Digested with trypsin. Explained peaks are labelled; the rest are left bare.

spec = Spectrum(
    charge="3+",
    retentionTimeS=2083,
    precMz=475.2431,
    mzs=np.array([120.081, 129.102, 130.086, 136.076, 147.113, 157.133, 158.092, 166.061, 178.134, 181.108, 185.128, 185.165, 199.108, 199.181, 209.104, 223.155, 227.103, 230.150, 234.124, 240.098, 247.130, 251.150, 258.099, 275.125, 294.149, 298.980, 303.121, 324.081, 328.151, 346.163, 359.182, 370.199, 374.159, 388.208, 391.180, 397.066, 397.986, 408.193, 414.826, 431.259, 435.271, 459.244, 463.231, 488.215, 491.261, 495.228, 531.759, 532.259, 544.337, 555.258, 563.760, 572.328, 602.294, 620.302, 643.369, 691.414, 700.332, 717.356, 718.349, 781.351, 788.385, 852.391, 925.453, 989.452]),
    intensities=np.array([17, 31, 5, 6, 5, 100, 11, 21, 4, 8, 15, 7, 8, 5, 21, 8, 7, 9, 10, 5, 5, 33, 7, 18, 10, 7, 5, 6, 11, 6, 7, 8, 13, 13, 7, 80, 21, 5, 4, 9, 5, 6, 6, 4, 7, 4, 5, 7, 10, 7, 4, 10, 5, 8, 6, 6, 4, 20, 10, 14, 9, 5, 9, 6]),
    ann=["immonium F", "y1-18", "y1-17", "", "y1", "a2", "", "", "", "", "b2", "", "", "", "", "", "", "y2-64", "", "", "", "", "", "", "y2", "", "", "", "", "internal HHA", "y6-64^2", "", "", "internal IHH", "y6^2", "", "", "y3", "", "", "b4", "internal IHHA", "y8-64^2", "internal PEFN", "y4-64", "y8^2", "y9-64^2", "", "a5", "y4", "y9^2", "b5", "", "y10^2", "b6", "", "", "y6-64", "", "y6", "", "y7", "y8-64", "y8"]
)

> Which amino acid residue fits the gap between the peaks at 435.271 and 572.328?
The gap equals 137.057 and corresponds to histidine (H), which has a residue mass of 137.059.

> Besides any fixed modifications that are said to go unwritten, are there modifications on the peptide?
Yes, record oxidation on M11.

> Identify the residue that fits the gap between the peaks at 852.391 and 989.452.
Between the peaks lies a gap of 137.061, matching histidine (H), for which the residue mass is 137.059.

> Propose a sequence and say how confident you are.
AIIHHAPEFNM[Oxidation]K (prob. 0.99)

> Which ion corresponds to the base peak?
What appears at m/z 157.133 is a2, namely the first 2 residues (AI), charge 1+, minus CO.

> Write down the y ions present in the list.
y1, y2, y3, y4, y6, y7, y8, y9 and y10.

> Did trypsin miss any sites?
The peptide contains none.

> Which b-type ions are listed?
b2, b4, b5 and b6.